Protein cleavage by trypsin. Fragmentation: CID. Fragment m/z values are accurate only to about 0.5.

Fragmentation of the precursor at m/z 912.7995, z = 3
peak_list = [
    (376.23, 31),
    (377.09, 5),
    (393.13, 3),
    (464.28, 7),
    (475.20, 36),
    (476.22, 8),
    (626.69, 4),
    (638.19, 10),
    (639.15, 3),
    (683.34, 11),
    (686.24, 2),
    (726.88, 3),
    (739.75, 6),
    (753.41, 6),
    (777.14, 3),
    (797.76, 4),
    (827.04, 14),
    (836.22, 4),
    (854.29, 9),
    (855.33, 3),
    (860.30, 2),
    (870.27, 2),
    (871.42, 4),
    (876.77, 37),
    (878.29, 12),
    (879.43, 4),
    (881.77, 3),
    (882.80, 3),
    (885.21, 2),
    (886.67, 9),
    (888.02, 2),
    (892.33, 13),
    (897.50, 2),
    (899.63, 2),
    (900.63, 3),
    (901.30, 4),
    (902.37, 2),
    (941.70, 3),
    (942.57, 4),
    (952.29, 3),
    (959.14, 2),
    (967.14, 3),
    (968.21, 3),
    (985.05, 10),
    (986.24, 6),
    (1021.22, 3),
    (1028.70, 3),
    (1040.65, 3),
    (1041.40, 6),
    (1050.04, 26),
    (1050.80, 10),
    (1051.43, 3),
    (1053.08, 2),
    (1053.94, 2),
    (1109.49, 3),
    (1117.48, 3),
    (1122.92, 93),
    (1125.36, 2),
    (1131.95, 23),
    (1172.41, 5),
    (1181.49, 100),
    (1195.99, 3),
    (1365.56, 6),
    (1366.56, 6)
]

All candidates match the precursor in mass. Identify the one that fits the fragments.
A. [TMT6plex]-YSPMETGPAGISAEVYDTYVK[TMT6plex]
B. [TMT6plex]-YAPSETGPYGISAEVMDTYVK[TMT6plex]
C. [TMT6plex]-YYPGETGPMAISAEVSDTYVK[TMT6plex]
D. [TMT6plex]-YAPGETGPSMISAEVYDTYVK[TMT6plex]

Candidate B. How many b and y ions match? 9 for A, 15 for B, 10 for C and 8 for D.

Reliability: near certain, 99%
Explained peaks: [(376.23, "y1"), (377.09, "y1 iso1"), (393.13, "b1"), (464.28, "b2"), (475.20, "y2"), (476.22, "y2 iso1"), (626.69, "b10²⁺"), (638.19, "y3"), (639.15, "y3 iso1"), (683.34, "b11²⁺"), (686.24, "y10²⁺"), (726.88, "b12²⁺"), (777.14, "b5"), (827.04, "b14²⁺"), (854.29, "y5"), (855.33, "y5 iso1"), (860.30, "b6-H2O"), (876.77, "b15²⁺"), (878.29, "b6"), (879.43, "b6 iso1"), (892.33, "y14-H2O²⁺"), (901.30, "y14²⁺"), (1050.04, "b18²⁺"), (1131.95, "b19²⁺"), (1181.49, "b20²⁺"), (1365.56, "b11"), (1366.56, "b11 iso1")]